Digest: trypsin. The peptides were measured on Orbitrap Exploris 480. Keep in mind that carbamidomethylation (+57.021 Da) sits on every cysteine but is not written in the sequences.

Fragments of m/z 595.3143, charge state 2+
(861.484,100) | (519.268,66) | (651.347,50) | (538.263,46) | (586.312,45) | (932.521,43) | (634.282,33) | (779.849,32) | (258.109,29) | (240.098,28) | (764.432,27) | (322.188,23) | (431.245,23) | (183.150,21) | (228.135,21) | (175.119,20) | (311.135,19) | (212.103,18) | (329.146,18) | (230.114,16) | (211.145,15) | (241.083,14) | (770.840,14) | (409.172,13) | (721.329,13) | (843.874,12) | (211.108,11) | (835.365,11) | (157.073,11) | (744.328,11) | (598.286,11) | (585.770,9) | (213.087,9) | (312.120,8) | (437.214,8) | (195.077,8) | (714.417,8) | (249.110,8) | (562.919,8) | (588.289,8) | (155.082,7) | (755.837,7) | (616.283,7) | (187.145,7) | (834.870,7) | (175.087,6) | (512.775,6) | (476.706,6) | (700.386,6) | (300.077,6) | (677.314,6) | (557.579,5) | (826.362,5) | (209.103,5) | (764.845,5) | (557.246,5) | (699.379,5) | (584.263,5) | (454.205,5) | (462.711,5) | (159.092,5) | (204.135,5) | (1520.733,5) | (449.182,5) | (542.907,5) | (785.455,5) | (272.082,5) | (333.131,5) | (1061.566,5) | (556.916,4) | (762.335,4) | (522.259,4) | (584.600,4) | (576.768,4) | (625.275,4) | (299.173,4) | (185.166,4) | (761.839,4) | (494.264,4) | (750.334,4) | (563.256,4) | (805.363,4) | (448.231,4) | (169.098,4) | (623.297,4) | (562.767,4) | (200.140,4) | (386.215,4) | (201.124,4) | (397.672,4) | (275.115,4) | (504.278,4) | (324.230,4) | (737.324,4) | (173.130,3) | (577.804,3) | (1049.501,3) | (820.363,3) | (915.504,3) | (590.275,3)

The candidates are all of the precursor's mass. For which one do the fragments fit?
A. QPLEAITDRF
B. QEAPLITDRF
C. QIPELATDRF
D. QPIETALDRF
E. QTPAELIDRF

It is B, QEAPLITDRF.

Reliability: 0.99
Assignments: {"y2": 322.188, "y3": 437.214, "y4": 538.263, "y5": 651.347, "y6": 764.432, "y7": 861.484, "y7++": 431.245, "y8": 932.521, "y9": 1061.566, "b2": 258.109, "b3": 329.146, "b9++": 512.775, "b2-H2O": 240.098, "b2-NH3": 241.083, "b3-H2O": 311.135, "b3-NH3": 312.120, "b4-NH3": 409.172, "b5-NH3": 522.259, "a2": 230.114, "precursor-H2O++": 586.312, "internal-AP": 169.098, "internal-PL-CO": 183.150, "internal-PL": 211.145, "internal-PLI": 324.230}